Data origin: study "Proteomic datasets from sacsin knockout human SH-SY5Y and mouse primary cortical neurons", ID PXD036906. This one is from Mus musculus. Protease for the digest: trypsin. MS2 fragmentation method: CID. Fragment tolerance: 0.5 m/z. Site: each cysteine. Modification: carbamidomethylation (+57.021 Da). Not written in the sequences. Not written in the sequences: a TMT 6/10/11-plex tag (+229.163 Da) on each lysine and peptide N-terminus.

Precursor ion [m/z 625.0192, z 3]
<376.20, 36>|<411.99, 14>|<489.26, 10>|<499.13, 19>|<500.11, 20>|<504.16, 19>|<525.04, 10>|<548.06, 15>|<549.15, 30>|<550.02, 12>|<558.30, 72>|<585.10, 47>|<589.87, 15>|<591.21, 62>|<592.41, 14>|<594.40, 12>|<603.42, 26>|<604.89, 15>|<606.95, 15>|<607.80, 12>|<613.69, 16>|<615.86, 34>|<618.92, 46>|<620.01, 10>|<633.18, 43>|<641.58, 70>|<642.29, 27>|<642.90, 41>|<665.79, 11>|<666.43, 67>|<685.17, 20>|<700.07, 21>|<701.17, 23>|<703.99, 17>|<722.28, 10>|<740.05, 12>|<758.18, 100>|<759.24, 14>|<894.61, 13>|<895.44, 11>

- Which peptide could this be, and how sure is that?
  VDQSVPANEISQK
Probability correct: 99%

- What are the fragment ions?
  758.18 (b_5) | 558.30 (y_8++) | 641.58 (b_10++) | 591.21 (y_3) | 585.10 (b_9++) | 618.92 (prec-H2O+++) | 376.20 (y_1) | 685.17 (b_11++) | 504.16 (y_2) | 592.41 (y_3 M+1) | 759.24 (b_5 M+1)

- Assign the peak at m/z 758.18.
  The ion b_5 accounts for m/z 758.18: the first 5 residues (VDQSV), charge 1+.

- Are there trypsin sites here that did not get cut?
  Zero missed sites.

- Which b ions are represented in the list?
  b5, b9, b10 and b11.

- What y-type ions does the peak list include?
  y1, y2, y3 and y8.